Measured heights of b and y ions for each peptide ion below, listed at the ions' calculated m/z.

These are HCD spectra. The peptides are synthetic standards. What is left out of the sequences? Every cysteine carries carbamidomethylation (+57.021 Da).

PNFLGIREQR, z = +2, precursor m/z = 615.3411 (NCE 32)
m/z:303.178; abundance:100; id:y2
m/z:175.119; abundance:69; id:y1
m/z:927.505; abundance:55; id:b8
m/z:212.103; abundance:44; id:b2
m/z:359.171; abundance:38; id:b3
m/z:1055.563; abundance:21; id:b9
m/z:566.815; abundance:14; id:y9++
m/z:509.793; abundance:13; id:y8++
m/z:432.220; abundance:8; id:y3
m/z:436.259; abundance:8; id:y7++
m/z:758.427; abundance:8; id:y6
m/z:798.462; abundance:8; id:b7
m/z:871.511; abundance:6; id:y7
m/z:642.361; abundance:5; id:b6
m/z:528.285; abundance:4; id:b9++
m/z:529.277; abundance:4; id:b5
m/z:1018.579; abundance:4; id:y8

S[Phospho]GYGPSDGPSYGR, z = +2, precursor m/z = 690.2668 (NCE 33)
m/z:992.443; abundance:100; id:y10
m/z:636.310; abundance:88; id:y6
m/z:935.422; abundance:60; id:y9
m/z:388.090; abundance:25; id:b3
m/z:468.215; abundance:24; id:y9++
m/z:751.337; abundance:24; id:y7
m/z:838.369; abundance:23; id:y8
m/z:579.289; abundance:18; id:y5
m/z:496.725; abundance:15; id:y10++
m/z:175.119; abundance:12; id:y1
m/z:232.140; abundance:11; id:y2
m/z:395.204; abundance:7; id:y3
m/z:225.027; abundance:3; id:b2
m/z:445.112; abundance:3; id:b4
m/z:482.236; abundance:3; id:y4

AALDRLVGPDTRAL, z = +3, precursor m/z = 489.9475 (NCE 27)
m/z:663.380; abundance:100; id:y12++
m/z:606.838; abundance:35; id:y11++
m/z:336.687; abundance:26; id:y6++
m/z:460.288; abundance:24; id:y4
m/z:698.899; abundance:24; id:y13++
m/z:729.389; abundance:23; id:y7
m/z:143.081; abundance:20; id:b2
m/z:365.198; abundance:16; id:y7++
m/z:575.315; abundance:12; id:y5
m/z:640.378; abundance:12; id:b6
m/z:739.446; abundance:10; id:b7
m/z:672.367; abundance:9; id:y6
m/z:549.325; abundance:8; id:y10++
m/z:796.468; abundance:7; id:b8
m/z:527.294; abundance:4; id:b5
m/z:132.102; abundance:3; id:y1
m/z:256.166; abundance:3; id:b3
m/z:320.692; abundance:3; id:b6++
m/z:828.457; abundance:2; id:y8
m/z:264.150; abundance:1; id:b5++

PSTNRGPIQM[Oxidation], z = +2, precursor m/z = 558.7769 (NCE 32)
m/z:823.442; abundance:100; id:b8
m/z:1019.494; abundance:77; id:y9
m/z:166.053; abundance:74; id:y1
m/z:951.501; abundance:57; id:b9
m/z:932.462; abundance:46; id:y8
m/z:185.092; abundance:37; id:b2
m/z:476.254; abundance:37; id:b9++
m/z:294.112; abundance:28; id:y2
m/z:613.305; abundance:22; id:b6
m/z:412.225; abundance:21; id:b8++
m/z:556.284; abundance:18; id:b5
m/z:831.414; abundance:17; id:y7
m/z:561.270; abundance:10; id:y5
m/z:307.156; abundance:7; id:b6++
m/z:355.683; abundance:7; id:b7++

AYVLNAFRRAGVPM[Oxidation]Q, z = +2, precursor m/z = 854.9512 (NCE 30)
m/z:391.165; abundance:100; id:y3
m/z:235.108; abundance:40; id:b2
m/z:147.076; abundance:20; id:y1
m/z:334.176; abundance:20; id:b3

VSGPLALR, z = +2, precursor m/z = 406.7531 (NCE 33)
m/z:713.430; abundance:100; id:y7
m/z:626.398; abundance:71; id:y6
m/z:285.192; abundance:35; id:y5++
m/z:472.324; abundance:30; id:y4
m/z:359.240; abundance:29; id:y3
m/z:175.119; abundance:21; id:y1
m/z:569.377; abundance:21; id:y5
m/z:187.108; abundance:15; id:b2
m/z:288.203; abundance:8; id:y2
m/z:313.703; abundance:4; id:y6++

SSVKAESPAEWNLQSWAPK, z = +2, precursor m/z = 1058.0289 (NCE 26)
m/z:1426.711; abundance:100; id:y12
m/z:1513.743; abundance:68; id:y13
m/z:921.463; abundance:50; id:y16++
m/z:244.166; abundance:47; id:y2
m/z:689.346; abundance:47; id:b7
m/z:1713.823; abundance:44; id:y15
m/z:602.314; abundance:42; id:b6
m/z:1642.786; abundance:37; id:y14
m/z:1871.892; abundance:27; id:b17
m/z:315.203; abundance:26; id:y3
m/z:943.500; abundance:26; id:y8
m/z:1129.579; abundance:26; id:y9
m/z:473.272; abundance:24; id:b5
m/z:588.314; abundance:16; id:y5
m/z:986.479; abundance:16; id:b10
m/z:970.997; abundance:15; id:y17++
m/z:1800.855; abundance:15; id:b16
m/z:857.436; abundance:13; id:b9
m/z:1172.558; abundance:13; id:b11
m/z:716.373; abundance:11; id:y6
m/z:1258.621; abundance:11; id:y10
m/z:501.282; abundance:10; id:y4
m/z:829.457; abundance:10; id:y7
m/z:402.235; abundance:8; id:b4

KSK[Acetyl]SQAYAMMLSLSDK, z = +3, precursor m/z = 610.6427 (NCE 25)
m/z:793.412; abundance:100; id:y7
m/z:662.372; abundance:93; id:y6
m/z:924.453; abundance:86; id:y8
m/z:672.367; abundance:84; id:b6
m/z:906.468; abundance:83; id:b8
m/z:549.288; abundance:75; id:y5
m/z:995.490; abundance:65; id:y9
m/z:1037.508; abundance:48; id:b9
m/z:453.738; abundance:45; id:b8++
m/z:835.431; abundance:39; id:b7
m/z:519.258; abundance:28; id:b9++
m/z:601.330; abundance:23; id:b5
m/z:336.687; abundance:21; id:b6++
m/z:584.778; abundance:21; id:b10++
m/z:418.219; abundance:19; id:b7++
m/z:462.730; abundance:18; id:y8++
m/z:1168.549; abundance:17; id:b10
m/z:462.256; abundance:16; id:y4
m/z:349.172; abundance:12; id:y3
m/z:397.210; abundance:12; id:y7++
m/z:1158.553; abundance:12; id:y10
m/z:147.113; abundance:6; id:y1
m/z:175.090; abundance:6; id:y3++
m/z:262.140; abundance:6; id:y2
m/z:301.169; abundance:6; id:b5++
m/z:579.780; abundance:6; id:y10++
m/z:641.320; abundance:5; id:b11++
m/z:331.690; abundance:3; id:y6++
m/z:386.240; abundance:3; id:b3
m/z:684.836; abundance:3; id:b12++
m/z:498.249; abundance:2; id:y9++

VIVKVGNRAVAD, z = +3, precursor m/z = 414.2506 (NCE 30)
m/z:801.421; abundance:100; id:y8
m/z:465.262; abundance:71; id:y9++
m/z:702.353; abundance:57; id:y7
m/z:514.796; abundance:53; id:y10++
m/z:213.160; abundance:50; id:b2
m/z:134.045; abundance:38; id:y1
m/z:571.338; abundance:23; id:y11++
m/z:469.301; abundance:21; id:b9++
m/z:929.516; abundance:21; id:y9
m/z:205.082; abundance:19; id:y2
m/z:518.835; abundance:12; id:b10++
m/z:312.228; abundance:4; id:b3
m/z:433.782; abundance:4; id:b8++
m/z:645.331; abundance:4; id:y6
m/z:554.353; abundance:3; id:b11++
m/z:937.594; abundance:3; id:b9

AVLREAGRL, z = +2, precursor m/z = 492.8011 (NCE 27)
m/z:407.748; abundance:100; id:y7++
m/z:171.113; abundance:77; id:b2
m/z:814.489; abundance:54; id:y7
m/z:701.405; abundance:46; id:y6
m/z:284.197; abundance:31; id:b3
m/z:457.283; abundance:31; id:y8++
m/z:697.399; abundance:31; id:b7
m/z:288.203; abundance:15; id:y2
m/z:351.206; abundance:15; id:y6++